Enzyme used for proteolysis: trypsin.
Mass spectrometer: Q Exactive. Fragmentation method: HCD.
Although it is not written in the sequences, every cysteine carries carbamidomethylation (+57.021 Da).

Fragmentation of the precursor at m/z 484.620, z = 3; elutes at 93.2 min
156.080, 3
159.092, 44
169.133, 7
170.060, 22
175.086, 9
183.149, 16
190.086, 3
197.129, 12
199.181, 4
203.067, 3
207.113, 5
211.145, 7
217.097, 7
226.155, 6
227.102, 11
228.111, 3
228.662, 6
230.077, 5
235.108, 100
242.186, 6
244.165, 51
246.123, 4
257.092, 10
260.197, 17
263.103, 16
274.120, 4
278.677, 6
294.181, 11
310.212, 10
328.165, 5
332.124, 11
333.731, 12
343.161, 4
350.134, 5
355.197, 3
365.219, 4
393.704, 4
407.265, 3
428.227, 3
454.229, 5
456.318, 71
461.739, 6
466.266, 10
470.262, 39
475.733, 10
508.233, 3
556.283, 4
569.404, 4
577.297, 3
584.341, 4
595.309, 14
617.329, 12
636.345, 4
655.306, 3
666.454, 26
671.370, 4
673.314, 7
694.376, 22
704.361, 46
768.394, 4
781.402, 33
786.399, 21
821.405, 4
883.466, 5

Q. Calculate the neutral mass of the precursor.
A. 1450.838 Da, which is the difference m/z − 1.00728 multiplied by 3.

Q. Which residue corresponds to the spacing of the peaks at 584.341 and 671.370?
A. A gap of 87.029 fits serine (S), residue mass 87.032.

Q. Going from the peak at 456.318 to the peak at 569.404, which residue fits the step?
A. The residue matching the gap of 113.086 is leucine or isoleucine (L/I), residue mass 113.084.

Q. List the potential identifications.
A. LKDNLSDPIPVLK (confidence 0.99)

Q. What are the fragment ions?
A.
260.197	y2
456.318	y4
228.662	y4(2+)
569.404	y5
666.454	y6
333.731	y6(2+)
242.186	b2
584.341	b5
671.370	b6
786.399	b7
393.704	b7(2+)
454.229	b4-17
768.394	b7-18
310.212	internal IPV
343.161	internal DNL
407.265	internal PIPV
Likely interfering peptide: DFSFPEPK, 2+, precursor 483.73. Ions: y2 244.165, b2 263.103, b3 350.134, y4 470.262, y5 617.329, y6 704.361